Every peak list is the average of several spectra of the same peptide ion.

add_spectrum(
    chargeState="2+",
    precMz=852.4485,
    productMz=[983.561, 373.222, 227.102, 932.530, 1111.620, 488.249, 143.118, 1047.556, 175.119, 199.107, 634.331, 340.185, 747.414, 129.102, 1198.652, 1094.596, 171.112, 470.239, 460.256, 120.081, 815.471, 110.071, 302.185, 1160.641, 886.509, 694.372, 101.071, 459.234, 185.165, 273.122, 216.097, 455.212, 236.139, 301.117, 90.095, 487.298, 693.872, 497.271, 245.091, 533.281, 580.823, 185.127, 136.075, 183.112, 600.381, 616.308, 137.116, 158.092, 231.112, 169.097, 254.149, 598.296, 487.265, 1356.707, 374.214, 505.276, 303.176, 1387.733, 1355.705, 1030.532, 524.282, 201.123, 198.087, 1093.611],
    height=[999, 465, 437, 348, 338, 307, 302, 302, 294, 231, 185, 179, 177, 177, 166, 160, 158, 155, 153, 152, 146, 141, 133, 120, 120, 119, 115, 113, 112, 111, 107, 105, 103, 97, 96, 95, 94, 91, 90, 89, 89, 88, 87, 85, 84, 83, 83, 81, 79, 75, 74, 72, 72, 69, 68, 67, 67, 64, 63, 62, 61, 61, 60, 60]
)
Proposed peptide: AVM[+57.0215]FSQPASQLLAGAR, 0.95
Modifications: carbamidomethylation on M3 | Chemical formula: C74H122N22O22S | Theoretical neutral mass: 1702.8825 Da | Matched intensity: 36% | Bond coverage: 11 of 15 | Source protein: TraK lipoprotein (traK, P41066) | Protein positions: 215-230 | Protein's organism: Escherichia coli | Stretches of unproven order: A1-V2, M3-F4, S9-Q10, G14-A15
Peak assignments:
983.561  y10+
1111.620  y11+
143.118  a2+
175.119  y1+
1198.652  y12+
1094.596  y11-NH3+
171.112  b2+
120.081  imm(F)
815.471  y8+
886.509  y9+
101.071  imm(Q)
487.298  y5+
497.271  int. PASQL
600.381  y6+
158.092  y1-NH3+
374.214  y4+
303.176  y3+
1093.611  y11-H2O+

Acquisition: The material is from Escherichia coli. Acquired with HCD fragmentation.